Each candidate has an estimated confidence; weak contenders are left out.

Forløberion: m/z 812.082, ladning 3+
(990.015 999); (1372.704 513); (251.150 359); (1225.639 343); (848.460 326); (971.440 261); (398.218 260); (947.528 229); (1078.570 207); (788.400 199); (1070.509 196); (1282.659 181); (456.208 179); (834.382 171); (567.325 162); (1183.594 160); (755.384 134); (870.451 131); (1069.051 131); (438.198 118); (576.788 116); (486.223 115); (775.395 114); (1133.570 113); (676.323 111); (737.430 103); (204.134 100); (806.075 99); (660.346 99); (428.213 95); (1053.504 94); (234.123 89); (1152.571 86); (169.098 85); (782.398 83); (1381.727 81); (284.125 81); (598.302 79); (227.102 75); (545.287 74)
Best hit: APEGTPAAGGMLVVIVHSAEDVEGK
Assignment confidence: firm, 99%
Modified residues: none
Calculated mass: 2433.2210 Da
Cleavages seen: 12 of 24
Observed mass: 2433.224 Da
Annotated peaks: y20 2+ at 990.02 | y9 at 971.44 | y24 3+ at 788.40 | y10 at 1070.51 | y12 at 1282.66 | b5 at 456.21 | y8 at 834.38 | y11 at 1183.59 | y17 2+ at 870.45 | y22 2+ at 1069.05 | b5-H2O at 438.20 | y9 2+ at 486.22 | y23 2+ at 1133.57 | y2 at 204.13 | parent-H2O 3+ at 806.08 | a5 at 428.21 | b12 at 1053.50 | b13 at 1152.57 | b2 at 169.10 | y13 at 1381.73 | int(PEG) at 284.13 | int(PE) at 227.10
Probably mixed in: LHFFMVGFAPLTSR/2 at m/z 811.93, with b2 at 251.15 | b3 at 398.22 | b4 at 545.29 | b5 at 676.32 | b6 at 775.40 | y8 at 848.46 | y9 at 947.53 | y10 at 1078.57 | y11 at 1225.64 | y12 at 1372.70

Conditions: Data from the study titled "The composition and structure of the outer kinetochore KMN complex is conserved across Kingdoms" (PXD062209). Taxon: Arabidopsis thaliana. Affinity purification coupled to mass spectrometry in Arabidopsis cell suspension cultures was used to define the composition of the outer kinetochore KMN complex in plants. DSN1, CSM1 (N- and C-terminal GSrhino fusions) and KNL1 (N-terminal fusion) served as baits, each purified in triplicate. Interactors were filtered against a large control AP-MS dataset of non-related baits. Digest: trypsin. Data acquired on Q Exactive.